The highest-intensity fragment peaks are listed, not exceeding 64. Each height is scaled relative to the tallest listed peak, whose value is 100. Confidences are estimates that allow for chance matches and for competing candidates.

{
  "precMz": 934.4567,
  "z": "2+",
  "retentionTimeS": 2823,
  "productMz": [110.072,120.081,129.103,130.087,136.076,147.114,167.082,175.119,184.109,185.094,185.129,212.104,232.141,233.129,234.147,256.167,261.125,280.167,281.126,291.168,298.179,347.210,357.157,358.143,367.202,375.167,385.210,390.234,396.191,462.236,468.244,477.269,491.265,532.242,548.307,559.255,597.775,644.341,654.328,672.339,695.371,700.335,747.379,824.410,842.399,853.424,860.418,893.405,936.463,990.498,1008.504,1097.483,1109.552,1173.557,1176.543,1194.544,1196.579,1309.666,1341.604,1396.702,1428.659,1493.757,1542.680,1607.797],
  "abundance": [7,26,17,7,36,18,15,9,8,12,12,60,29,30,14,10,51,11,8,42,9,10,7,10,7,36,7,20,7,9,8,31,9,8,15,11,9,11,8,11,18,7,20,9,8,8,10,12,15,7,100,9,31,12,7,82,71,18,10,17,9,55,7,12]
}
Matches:
#1 YPNPSLSTPSEFASVGSK | very strong, 99%
Modifications: none
Elemental formula: C83H126N20O29
Theoretical neutral mass: 1866.9000 Da
Precursor mass error: -0.6 ppm
Intensity explained: 75%
Measured neutral mass: 1866.899 Da
Stretches of unproven order: Y1-P2, P9-E11
Annotation: 120.081: immonium F, 129.103: y_1-H2O, 130.087: y_1-NH3, 136.076: immonium Y, 147.114: y_1, 167.082: int. PS-H2O, 184.109: int. PN-CO, 185.094: int. PS, 212.104: int. PN, 233.129: a_2, 234.147: y_2, 261.125: b_2, 280.167: int. PSL-H2O, 291.168: y_3, 298.179: int. PSL, 357.157: b_3-H2O, 358.143: b_3-NH3, 375.167: b_3, 385.210: int. PSLS, 390.234: y_4, 396.191: int. PNPS, 477.269: y_5, 532.242: int. PSEFA, 548.307: y_6, 559.255: b_5, 644.341: a_6, 654.328: b_6-H2O, 672.339: b_6, 695.371: y_7, 747.379: y_15^2, 860.418: b_8, 990.498: y_10-H2O, 1008.504: y_10, 1109.552: y_11, 1173.557: b_11, 1196.579: y_12, 1309.666: y_13, 1396.702: y_14, 1493.757: y_15, 1607.797: y_16

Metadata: Peptides were generated by digestion with trypsin. Dissociation method: HCD.